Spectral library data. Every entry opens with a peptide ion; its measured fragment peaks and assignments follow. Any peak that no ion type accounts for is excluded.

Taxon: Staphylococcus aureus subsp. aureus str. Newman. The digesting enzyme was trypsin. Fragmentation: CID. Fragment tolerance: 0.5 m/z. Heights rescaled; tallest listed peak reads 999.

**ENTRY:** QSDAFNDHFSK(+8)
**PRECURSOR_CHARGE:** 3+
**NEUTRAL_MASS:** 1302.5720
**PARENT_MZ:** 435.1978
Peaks
(314.2 | 162) [b3-NH3+]  (378.0 | 525) [y6++]  (385.2 | 212) [b4-NH3+]  (389.2 | 276) [y3+]  (449.3 | 186) [b8-H2O++]
(451.6 | 999) [y7++]  (487.3 | 518) [y8++]  (544.9 | 446) [y9++]  (575.2 | 236) [b10++]  (755.5 | 191) [y6+]
$$$$
Probability: 99%

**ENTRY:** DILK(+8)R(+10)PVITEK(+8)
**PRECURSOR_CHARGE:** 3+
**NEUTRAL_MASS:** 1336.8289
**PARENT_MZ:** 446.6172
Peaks
(201.1 | 153) [a2+]  (229.1 | 45) [b2+]  (408.3 | 339) [y10+++]  (431.1 | 85) [y7++]  (478.5 | 46) [b4+]
(498.2 | 49) [y4+]  (499.0 | 236) [y8++]  (555.4 | 999) [y9++]  (592.3 | 173) [b10++]  (677.4 | 80) [y6-NH3+]
(678.5 | 40) [y6-NH3+ isotope]
$$$$
Probability: 99%

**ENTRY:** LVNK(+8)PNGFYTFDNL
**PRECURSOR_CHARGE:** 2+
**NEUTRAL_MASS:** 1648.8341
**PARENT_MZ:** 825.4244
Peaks
(609.4 | 465) [y5+]  (703.1 | 247) [b12++]  (719.5 | 652) [y12++]  (754.5 | 209) [y6-H2O+]  (760.2 | 999) [b13++ or y13-H2O++]
(772.4 | 534) [y6+]  (878.6 | 777) [b8+]  (1041.7 | 771) [b9+]  (1142.7 | 446) [b10+]  (1187.6 | 645) [y10+]
(1289.9 | 477) [b11+]
$$$$
Probability: 99%

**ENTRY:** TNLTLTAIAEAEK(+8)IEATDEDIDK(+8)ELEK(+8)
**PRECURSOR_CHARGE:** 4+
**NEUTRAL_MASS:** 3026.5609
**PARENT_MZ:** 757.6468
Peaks
(329.2 | 22) [b3+]  (413.2 | 29) [b4-NH3+]  (508.4 | 23) [y4-H2O+]  (567.7 | 25) [y9++]  (734.2 | 24) [y19+++]
(771.8 | 44) [y20+++]  (795.6 | 131) [y21+++ or b15-NH3++]  (829.2 | 484) [y22+++]  (832.3 | 34) [y14++]  (867.0 | 764) [y23+++]
(900.7 | 999) [y15++]  (932.5 | 119) [y25-H2O+++ or y25-NH3+++]  (938.3 | 938) [y25+++]  (976.3 | 61) [y26+++]  (1100.5 | 36) [y19++]
$$$$
Probability: 99%

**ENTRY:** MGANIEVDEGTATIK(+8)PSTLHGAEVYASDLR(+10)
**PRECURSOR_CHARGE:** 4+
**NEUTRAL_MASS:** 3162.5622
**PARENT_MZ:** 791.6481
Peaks
(298.2 | 52) [y2+]  (778.8 | 77) [y22+++]  (813.8 | 71) [y15++]  (817.3 | 190) [y23+++]  (850.2 | 394) [y24+++]
(881.6 | 92) [y16++]  (893.3 | 999) [y25+++]  (931.1 | 254) [y26+++]  (938.1 | 48) [y17++]  (963.1 | 133) [y27-H2O+++]
(969.0 | 320) [b19++ or y27+++]  (992.8 | 75) [y28+++]  (1011.7 | 322) [y29+++]  (1090.7 | 48) [y10+]
$$$$
Probability: 99%